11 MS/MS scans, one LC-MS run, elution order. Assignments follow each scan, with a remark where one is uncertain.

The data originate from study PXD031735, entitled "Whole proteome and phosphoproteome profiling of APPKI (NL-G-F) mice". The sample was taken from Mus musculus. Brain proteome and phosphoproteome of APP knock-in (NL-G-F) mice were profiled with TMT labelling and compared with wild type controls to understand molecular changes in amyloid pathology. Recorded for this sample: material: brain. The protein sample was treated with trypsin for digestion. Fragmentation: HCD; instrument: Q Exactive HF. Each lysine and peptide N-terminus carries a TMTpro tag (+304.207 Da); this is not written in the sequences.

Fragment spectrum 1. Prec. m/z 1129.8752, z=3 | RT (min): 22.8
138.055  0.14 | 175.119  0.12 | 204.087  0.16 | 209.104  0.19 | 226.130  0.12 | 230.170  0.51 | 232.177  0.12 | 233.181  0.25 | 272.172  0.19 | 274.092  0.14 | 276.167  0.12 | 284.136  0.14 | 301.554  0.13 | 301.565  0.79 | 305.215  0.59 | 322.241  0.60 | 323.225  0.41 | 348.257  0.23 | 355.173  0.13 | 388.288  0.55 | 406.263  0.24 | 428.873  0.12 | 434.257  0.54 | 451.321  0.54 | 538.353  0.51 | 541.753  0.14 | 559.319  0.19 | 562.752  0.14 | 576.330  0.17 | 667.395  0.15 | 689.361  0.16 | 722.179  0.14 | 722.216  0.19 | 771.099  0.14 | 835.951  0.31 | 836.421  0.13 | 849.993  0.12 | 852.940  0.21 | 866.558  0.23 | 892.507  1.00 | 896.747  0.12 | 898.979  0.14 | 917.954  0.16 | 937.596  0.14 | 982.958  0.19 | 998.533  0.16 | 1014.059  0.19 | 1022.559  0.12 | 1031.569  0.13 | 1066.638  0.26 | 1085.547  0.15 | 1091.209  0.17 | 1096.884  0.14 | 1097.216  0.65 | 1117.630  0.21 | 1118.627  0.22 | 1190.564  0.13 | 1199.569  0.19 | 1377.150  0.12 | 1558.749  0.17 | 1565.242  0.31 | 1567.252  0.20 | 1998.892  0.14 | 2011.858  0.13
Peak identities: 451.321 (y1) | 538.353 (y2) | 667.395 (y3) | 892.507 (y5) | 434.257 (b1) | 866.558 (b2) | 937.596 (b3) | 1066.638 (b4) | 1117.630 (y7-H3PO4) | 559.319 (y7-H3PO4++) | 982.958 (y16-H3PO4++) | 406.263 (a1) | 1096.884 (parent-H3PO4+++) | 305.215 (tag ion) | 1097.216 (parent-H3PO4+++ 13C) | 1118.627 (y7-H3PO4 13C)
Candidate peptides:
1. EKAEEEGGSEEEGSDRS(ph)PQESK as its M+1 isotope (probable)
Backbone bonds with an ion: 8 of 21

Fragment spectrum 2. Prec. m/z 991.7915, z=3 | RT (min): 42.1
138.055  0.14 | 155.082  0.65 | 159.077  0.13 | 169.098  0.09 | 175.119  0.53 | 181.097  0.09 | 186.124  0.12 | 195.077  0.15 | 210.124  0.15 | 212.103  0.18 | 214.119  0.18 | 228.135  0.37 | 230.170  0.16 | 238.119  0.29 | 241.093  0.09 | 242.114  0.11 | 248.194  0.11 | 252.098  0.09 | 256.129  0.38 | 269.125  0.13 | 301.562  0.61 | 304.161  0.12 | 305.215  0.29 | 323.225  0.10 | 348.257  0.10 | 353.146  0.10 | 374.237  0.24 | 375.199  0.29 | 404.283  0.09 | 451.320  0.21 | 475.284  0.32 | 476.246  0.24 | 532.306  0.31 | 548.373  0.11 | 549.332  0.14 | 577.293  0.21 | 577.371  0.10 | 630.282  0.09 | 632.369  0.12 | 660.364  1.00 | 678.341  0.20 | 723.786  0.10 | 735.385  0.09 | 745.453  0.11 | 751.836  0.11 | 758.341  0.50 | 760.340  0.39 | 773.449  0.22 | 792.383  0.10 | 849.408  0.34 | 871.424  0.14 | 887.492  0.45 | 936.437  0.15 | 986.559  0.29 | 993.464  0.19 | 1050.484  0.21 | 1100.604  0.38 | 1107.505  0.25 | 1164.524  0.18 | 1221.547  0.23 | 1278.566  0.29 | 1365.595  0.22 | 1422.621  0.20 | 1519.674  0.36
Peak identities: 175.119 (y1) | 304.161 (y2) | 375.199 (y3) | 476.246 (y4) | 577.293 (y5) | 678.341 (y6) | 792.383 (y7) | 849.408 (y8) | 936.437 (y9) | 993.464 (y10) | 1050.484 (y11) | 1107.505 (y12) | 1164.524 (y13) | 1221.547 (y14) | 1278.566 (y15) | 1365.595 (y16) | 1422.621 (y17) | 1519.674 (y18) | 760.340 (y18++) | 630.282 (b3) | 758.341 (b4) | 871.424 (b5) | 475.284 (b2-H3PO4) | 532.306 (b3-H3PO4) | 660.364 (b4-H3PO4) | 773.449 (b5-H3PO4) | 887.492 (b6-H3PO4) | 986.559 (b7-H3PO4) | 1100.604 (b8-H3PO4) | 155.082 (int. PG) | 159.077 (int. TG) | 186.124 (int. NV-CO) | 212.103 (int. NP) | 214.119 (int. NV) | 228.135 (int. LN) | 238.119 (int. PGT-H2O) | 242.114 (int. PGS) | 256.129 (int. PGT) | 269.125 (int. NPG) | 305.215 (tag ion)
Candidate peptides:
1. S(ph)TGQLNVNPGTPGSGGGGGGSGNTTTAER as its M+1 isotope (probable)
2. ST(ph)GQLNVNPGTPGSGGGGGGSGNTTTAER as its M+1 isotope (outside chance)
Backbone bonds with an ion: 21 of 28

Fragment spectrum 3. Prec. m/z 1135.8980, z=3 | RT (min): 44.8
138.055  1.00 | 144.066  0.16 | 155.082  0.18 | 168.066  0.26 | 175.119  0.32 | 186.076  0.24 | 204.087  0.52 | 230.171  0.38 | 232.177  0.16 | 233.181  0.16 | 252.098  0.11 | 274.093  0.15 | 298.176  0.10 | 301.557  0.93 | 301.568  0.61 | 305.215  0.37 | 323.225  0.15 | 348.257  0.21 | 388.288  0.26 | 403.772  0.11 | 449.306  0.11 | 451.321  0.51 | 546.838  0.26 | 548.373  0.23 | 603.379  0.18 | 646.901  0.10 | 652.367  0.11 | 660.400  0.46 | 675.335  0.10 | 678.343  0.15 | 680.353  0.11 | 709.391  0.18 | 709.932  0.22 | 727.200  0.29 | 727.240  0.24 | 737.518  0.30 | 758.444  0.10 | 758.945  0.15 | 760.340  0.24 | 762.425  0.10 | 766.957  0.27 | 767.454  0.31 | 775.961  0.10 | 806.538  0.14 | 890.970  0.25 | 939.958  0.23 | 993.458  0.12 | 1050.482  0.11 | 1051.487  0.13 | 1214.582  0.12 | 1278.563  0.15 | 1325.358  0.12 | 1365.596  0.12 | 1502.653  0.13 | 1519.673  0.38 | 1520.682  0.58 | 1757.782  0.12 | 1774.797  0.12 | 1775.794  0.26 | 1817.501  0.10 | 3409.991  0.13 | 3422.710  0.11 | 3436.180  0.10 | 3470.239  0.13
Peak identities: 175.119 (y1) | 678.343 (y6) | 993.458 (y10) | 1050.482 (y11) | 1278.563 (y15) | 1365.596 (y16) | 1519.673 (y18) | 760.340 (y18++) | 1774.797 (y21) | 1051.487 (y24++) | 737.518 (b1) | 652.367 (b6++) | 709.391 (b7++) | 1502.653 (y18-NH3) | 1757.782 (y21-NH3) | 806.538 (b2-H3PO4) | 403.772 (b2-H3PO4++) | 546.838 (b5-H3PO4++) | 603.379 (b6-H3PO4++) | 660.400 (b7-H3PO4++) | 709.932 (b8-H3PO4++) | 766.957 (b9-H3PO4++) | 305.215 (tag ion) | 767.454 (b9-H3PO4++ 13C) | 1520.682 (y18 13C) | 1775.794 (y21 13C)
Candidate peptides:
1. KS(ph)TGQLNVNPGTPGSGGGGGGSGNTTTAER as its M+1 isotope (probable)
Backbone bonds with an ion: 11 of 29

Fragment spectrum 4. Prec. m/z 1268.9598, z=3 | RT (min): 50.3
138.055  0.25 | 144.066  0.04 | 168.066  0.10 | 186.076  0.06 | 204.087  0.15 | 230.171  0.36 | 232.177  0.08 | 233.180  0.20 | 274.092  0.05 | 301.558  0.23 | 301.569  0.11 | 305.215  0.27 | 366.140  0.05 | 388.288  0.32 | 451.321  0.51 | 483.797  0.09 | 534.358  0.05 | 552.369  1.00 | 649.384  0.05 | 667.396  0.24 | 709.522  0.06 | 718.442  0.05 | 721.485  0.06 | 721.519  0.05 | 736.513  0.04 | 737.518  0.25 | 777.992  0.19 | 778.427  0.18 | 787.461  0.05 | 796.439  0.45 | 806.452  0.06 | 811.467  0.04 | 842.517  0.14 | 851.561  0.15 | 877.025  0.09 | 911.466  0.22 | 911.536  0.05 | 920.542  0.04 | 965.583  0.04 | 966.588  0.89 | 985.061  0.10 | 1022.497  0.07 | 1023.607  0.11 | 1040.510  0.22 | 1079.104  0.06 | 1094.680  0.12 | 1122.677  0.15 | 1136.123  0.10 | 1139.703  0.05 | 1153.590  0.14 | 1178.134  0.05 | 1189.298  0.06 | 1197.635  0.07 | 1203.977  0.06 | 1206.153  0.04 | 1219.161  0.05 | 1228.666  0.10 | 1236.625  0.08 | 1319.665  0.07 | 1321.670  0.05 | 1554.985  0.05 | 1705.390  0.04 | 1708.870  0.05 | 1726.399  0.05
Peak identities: 451.321 (y1) | 552.369 (y2) | 667.396 (y3) | 796.439 (y4) | 911.466 (y5) | 1040.510 (y6) | 1153.590 (y7) | 737.518 (b1) | 851.561 (b2) | 966.588 (b3) | 483.797 (b3++) | 1023.607 (b4) | 1122.677 (b5) | 1554.985 (b6) | 777.992 (b6++) | 842.517 (b7++) | 534.358 (y2-H2O) | 649.384 (y3-H2O) | 778.427 (y4-H2O) | 1022.497 (y6-H2O) | 1236.625 (y8-H3PO4) | 877.025 (b8-H3PO4++) | 920.542 (b9-H3PO4++) | 985.061 (b10-H3PO4++) | 1079.104 (b12-H3PO4++) | 1136.123 (b13-H3PO4++) | 709.522 (a1) | 1094.680 (a5) | 718.442 (int. GVKE) | 305.215 (tag ion)
Candidate peptides:
1. KNDGVKES(ph)SESTNTT(ph)IEDEDTK as its M+1 isotope (favoured)
2. KNDGVKES(ph)SESTNT(ph)TIEDEDTK as its M+1 isotope (outside chance)
3. KNDGVKESS(ph)ESTNTT(ph)IEDEDTK as its M+1 isotope (outside chance)

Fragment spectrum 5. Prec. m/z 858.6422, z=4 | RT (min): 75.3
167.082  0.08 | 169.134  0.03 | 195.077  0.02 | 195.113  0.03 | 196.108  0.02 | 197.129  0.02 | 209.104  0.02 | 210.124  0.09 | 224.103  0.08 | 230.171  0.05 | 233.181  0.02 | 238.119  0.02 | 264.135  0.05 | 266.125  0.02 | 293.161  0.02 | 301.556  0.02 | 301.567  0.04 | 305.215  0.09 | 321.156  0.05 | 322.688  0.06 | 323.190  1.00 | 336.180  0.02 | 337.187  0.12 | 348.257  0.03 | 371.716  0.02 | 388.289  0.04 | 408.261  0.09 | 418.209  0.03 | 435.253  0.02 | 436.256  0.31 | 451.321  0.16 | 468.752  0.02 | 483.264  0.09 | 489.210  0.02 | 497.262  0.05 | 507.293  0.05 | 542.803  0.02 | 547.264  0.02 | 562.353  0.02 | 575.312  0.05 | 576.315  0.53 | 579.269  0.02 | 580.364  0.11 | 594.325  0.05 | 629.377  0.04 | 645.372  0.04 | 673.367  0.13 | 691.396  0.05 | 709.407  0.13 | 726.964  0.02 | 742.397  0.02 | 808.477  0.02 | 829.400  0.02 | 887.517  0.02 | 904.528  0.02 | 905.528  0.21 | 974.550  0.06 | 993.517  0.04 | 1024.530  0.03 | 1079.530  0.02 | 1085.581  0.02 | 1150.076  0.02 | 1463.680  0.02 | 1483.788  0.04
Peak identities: 451.321 (y1) | 580.364 (y2) | 709.407 (y3) | 808.477 (y4) | 905.528 (y5) | 436.256 (b1) | 507.293 (b2) | 562.353 (y2-H2O) | 691.396 (y3-H2O) | 887.517 (y5-H2O) | 974.550 (y6-H3PO4) | 1483.788 (y10-H3PO4) | 742.397 (y10-H3PO4++) | 1024.530 (y16-H3PO4++) | 576.315 (b3-H3PO4) | 673.367 (b4-H3PO4) | 408.261 (a1) | 169.134 (int. PV-CO) | 195.113 (int. PP) | 197.129 (int. PV) | 209.104 (int. AH) | 266.125 (int. HQ) | 305.215 (tag ion)
Candidate peptides:
1. MAS(ph)PPPS(ph)GPPSAAHTPFHQS(ph)PVEEK (uncertain)
2. MAS(ph)PPPSGPPSAAHT(ph)PFHQS(ph)PVEEK (outside chance)
3. MAS(ph)PPPSGPPS(ph)AAHTPFHQS(ph)PVEEK (outside chance)

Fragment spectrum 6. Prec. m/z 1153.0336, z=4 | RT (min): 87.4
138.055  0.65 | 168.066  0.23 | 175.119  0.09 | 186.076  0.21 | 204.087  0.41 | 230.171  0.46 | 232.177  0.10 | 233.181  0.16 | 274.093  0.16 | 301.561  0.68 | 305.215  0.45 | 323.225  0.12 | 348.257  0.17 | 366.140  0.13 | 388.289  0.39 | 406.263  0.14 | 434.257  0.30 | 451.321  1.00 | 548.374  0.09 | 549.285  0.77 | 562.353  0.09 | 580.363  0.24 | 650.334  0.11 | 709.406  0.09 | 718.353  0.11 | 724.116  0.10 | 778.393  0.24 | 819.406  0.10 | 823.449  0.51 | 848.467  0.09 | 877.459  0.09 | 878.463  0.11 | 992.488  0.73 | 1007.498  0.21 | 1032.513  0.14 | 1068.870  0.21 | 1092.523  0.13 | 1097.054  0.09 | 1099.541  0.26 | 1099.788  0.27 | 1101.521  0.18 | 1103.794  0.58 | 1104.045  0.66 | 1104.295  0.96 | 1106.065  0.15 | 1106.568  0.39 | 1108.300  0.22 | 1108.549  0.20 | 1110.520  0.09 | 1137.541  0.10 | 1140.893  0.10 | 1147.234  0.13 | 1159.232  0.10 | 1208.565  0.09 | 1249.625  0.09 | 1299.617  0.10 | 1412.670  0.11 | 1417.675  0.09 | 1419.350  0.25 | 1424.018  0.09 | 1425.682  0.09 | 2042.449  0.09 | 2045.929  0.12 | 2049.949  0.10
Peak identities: 451.321 (y1) | 580.363 (y2) | 709.406 (y3) | 823.449 (y4) | 434.257 (b1) | 549.285 (b2) | 650.334 (b3) | 778.393 (b4) | 877.459 (b5) | 992.488 (b6) | 1208.565 (b8) | 718.353 (b10++) | 1106.065 (b14++) | 562.353 (y2-H2O) | 1007.498 (y6-H3PO4) | 1249.625 (y8-H3PO4) | 1097.054 (b14-H2O++) | 406.263 (a1) | 305.215 (tag ion) | 878.463 (b5 13C) | 1106.568 (b14++ 13C)
Candidate peptides:
1. EDTQVDSEARPMKDETFGEYRS(ph)LES(ph)DNEEK as its M+2 isotope (uncertain)
2. EDTQVDSEARPMKDET(ph)FGEYRSLES(ph)DNEEK as its M+2 isotope (outside chance)
3. EDTQVDSEARPMKDETFGEY(ph)RSLES(ph)DNEEK as its M+2 isotope (outside chance)

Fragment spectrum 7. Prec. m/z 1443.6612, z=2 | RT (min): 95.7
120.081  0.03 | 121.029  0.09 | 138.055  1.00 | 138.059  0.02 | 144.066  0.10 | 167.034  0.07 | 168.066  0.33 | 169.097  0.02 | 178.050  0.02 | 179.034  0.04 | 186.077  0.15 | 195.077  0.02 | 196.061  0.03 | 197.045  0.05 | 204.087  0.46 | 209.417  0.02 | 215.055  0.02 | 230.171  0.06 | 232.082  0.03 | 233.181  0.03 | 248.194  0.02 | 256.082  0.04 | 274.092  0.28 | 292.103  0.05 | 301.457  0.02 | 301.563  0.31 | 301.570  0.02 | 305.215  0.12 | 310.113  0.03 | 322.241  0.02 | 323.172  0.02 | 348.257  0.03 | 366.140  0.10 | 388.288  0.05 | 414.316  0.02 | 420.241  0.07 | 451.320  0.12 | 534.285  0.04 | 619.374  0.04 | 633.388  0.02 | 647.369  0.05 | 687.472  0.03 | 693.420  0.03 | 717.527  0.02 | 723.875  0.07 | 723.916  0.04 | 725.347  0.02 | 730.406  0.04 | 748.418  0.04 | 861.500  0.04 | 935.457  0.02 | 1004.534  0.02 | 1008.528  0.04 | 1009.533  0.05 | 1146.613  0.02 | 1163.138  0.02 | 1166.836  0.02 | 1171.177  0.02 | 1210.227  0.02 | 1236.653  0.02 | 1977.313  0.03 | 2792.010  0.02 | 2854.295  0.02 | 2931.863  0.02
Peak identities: 451.320 (y1) | 693.420 (y3) | 1008.528 (y6) | 420.241 (b1) | 534.285 (b2) | 647.369 (b3) | 748.418 (b4) | 861.500 (b5) | 730.406 (b4-H2O) | 619.374 (a3) | 305.215 (tag ion) | 1009.533 (y6 13C)
Candidate peptides:
1. DNLTLWTS(ph)DM(ox)QGDGEEQNK as its M+1 isotope (uncertain)
2. DNLTLWT(ph)SDM(ox)QGDGEEQNK as its M+1 isotope (outside chance)

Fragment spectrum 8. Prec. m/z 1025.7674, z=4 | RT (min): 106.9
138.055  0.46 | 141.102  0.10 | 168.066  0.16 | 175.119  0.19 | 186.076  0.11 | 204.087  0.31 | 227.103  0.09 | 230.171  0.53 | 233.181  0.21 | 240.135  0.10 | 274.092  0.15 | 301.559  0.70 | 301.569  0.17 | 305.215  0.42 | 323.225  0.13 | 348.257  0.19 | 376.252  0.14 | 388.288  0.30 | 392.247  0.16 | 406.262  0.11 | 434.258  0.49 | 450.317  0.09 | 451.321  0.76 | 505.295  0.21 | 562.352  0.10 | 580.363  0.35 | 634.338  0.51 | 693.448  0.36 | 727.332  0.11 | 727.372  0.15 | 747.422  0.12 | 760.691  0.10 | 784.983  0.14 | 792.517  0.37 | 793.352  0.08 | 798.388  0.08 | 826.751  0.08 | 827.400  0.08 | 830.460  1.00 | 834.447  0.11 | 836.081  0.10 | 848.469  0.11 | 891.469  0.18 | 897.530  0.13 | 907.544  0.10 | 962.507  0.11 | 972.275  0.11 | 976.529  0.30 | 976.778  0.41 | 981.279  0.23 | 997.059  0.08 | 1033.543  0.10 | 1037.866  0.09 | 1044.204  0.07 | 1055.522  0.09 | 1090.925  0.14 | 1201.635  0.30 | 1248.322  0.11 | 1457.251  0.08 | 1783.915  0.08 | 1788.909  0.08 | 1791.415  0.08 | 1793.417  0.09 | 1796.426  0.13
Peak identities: 451.321 (y1) | 580.363 (y2) | 693.448 (y3) | 792.517 (y4) | 907.544 (y5) | 897.530 (y10++) | 434.258 (b1) | 505.295 (b2) | 634.338 (b3) | 747.422 (b4) | 562.352 (y2-H2O) | 1783.915 (y26-H3PO4++) | 830.460 (b5-H3PO4) | 891.469 (b14-H3PO4++) | 406.262 (a1) | 305.215 (tag ion)
Candidate peptides:
1. EAELT(ph)PENIAAAREES(ph)EPEVKEDVIEK as its M+2 isotope (probable)
Backbone bonds with an ion: 10 of 26

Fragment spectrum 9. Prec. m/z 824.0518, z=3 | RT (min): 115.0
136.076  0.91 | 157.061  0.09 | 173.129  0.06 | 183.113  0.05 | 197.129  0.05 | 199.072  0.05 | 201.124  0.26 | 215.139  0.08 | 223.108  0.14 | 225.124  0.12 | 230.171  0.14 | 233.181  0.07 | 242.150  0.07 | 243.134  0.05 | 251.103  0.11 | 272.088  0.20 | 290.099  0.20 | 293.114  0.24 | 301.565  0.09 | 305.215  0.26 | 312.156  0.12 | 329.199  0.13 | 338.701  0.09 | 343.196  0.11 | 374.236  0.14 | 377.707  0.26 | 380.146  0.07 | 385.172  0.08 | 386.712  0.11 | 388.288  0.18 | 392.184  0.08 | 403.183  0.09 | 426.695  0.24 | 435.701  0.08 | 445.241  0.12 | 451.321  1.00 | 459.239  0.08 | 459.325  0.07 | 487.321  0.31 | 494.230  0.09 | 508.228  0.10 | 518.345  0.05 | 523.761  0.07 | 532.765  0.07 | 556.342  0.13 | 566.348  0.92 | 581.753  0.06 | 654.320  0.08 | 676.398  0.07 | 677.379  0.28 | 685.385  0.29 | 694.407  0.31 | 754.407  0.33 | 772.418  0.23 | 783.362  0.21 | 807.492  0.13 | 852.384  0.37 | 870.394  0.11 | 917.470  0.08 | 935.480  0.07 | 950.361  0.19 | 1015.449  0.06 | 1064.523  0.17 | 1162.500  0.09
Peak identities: 451.321 (y1) | 566.348 (y2) | 694.407 (y3) | 807.492 (y4) | 676.398 (y3-H2O) | 677.379 (y3-NH3) | 338.701 (y3-H2O++) | 487.321 (b2-H3PO4) | 654.320 (b3-H3PO4) | 783.362 (b4-H3PO4) | 870.394 (b5-H3PO4) | 950.361 (b5-H2O) | 1162.500 (b7-H3PO4) | 173.129 (int. LS-CO) | 183.113 (int. LS-H2O) | 201.124 (int. LS) | 215.139 (int. EL-CO) | 223.108 (int. SY-CO) | 225.124 (int. EL-H2O) | 242.150 (int. LQ) | 243.134 (int. EL) | 251.103 (int. SY) | 272.088 (int. SSD-H2O) | 290.099 (int. SSD) | 293.114 (int. YE) | 380.146 (int. ESY) | 403.183 (int. LSSD) | 136.076 (imm Y) | 305.215 (tag ion)
Candidate peptides:
1. S(ph)LS(ph)ESYELSSDLQDK as its M+1 isotope (secure)
Backbone bonds with an ion: 4 of 14

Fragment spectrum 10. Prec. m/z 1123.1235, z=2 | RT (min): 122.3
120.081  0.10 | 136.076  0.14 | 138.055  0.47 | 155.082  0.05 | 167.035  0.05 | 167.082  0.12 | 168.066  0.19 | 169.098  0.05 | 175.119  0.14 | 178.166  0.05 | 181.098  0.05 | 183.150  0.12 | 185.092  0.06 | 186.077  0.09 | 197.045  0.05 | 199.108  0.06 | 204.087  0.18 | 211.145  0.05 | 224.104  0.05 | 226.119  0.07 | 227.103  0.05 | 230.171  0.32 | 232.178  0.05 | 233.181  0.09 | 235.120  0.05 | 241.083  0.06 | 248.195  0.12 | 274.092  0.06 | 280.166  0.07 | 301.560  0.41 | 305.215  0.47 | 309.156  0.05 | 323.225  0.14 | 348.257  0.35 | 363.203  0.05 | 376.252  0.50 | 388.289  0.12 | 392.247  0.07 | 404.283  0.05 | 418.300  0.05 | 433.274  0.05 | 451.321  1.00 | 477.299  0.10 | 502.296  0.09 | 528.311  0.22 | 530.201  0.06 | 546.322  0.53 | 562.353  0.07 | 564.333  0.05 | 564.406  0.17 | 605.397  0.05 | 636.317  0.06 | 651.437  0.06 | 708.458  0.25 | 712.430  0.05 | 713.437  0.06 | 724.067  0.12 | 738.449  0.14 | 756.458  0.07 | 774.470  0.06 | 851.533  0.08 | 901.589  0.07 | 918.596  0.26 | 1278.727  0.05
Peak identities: 451.321 (y1) | 564.406 (y2) | 651.437 (y3) | 708.458 (y4) | 918.596 (y6) | 376.252 (b1) | 477.299 (b2) | 564.333 (b3) | 774.470 (b5) | 546.322 (b3-H2O) | 756.458 (b5-H2O) | 348.257 (a1) | 305.215 (tag ion)
Candidate peptides:
1. ATSPLIEET(ph)PIGSIK as its M+1 isotope (probable)
Backbone bonds with an ion: 9 of 14

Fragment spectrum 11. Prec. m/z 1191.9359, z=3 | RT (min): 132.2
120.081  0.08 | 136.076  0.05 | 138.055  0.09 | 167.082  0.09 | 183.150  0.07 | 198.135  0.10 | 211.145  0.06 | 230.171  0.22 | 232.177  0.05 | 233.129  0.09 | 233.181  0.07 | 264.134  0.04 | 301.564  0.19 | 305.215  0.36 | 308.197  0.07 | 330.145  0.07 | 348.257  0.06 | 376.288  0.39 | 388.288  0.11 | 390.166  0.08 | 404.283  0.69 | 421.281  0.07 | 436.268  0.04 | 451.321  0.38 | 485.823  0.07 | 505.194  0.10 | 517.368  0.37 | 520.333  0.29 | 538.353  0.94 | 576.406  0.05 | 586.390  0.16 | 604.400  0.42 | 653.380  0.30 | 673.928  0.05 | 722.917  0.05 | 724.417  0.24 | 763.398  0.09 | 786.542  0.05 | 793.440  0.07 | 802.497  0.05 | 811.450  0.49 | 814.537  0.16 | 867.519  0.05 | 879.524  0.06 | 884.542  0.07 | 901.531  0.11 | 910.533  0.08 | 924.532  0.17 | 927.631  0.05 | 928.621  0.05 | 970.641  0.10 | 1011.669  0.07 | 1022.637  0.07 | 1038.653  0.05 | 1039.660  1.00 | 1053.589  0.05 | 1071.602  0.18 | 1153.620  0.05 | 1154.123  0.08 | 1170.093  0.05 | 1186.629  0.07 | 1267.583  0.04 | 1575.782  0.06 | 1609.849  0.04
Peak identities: 451.321 (y1) | 538.353 (y2) | 653.380 (y3) | 724.417 (y4) | 811.450 (y5) | 924.532 (y6) | 1071.602 (y7) | 1186.629 (y8) | 1575.782 (y11) | 404.283 (b1) | 517.368 (b2) | 604.400 (b3) | 814.537 (b5) | 970.641 (b6) | 485.823 (b6++) | 722.917 (b10++) | 793.440 (y5-H2O) | 1053.589 (y7-H2O) | 586.390 (b3-H2O) | 1039.660 (b7-H3PO4) | 673.928 (b10-H3PO4++) | 802.497 (b13-H3PO4++) | 376.288 (a1) | 576.406 (a3) | 786.542 (a5) | 183.150 (int. PL-CO) | 211.145 (int. PL) | 308.197 (int. PPL) | 390.166 (int. PYE) | 421.281 (int. PPLL) | 505.194 (int. PYED) | 120.081 (imm F) | 136.076 (imm Y) | 305.215 (tag ion)
Candidate peptides:
1. VLSPLRS(ph)PPLLGSES(ph)PYEDFLSADSK as its M+1 isotope (probable)
2. VLSPLRS(ph)PPLLGSESPY(ph)EDFLSADSK as its M+1 isotope (outside chance)
Backbone bonds with an ion: 15 of 25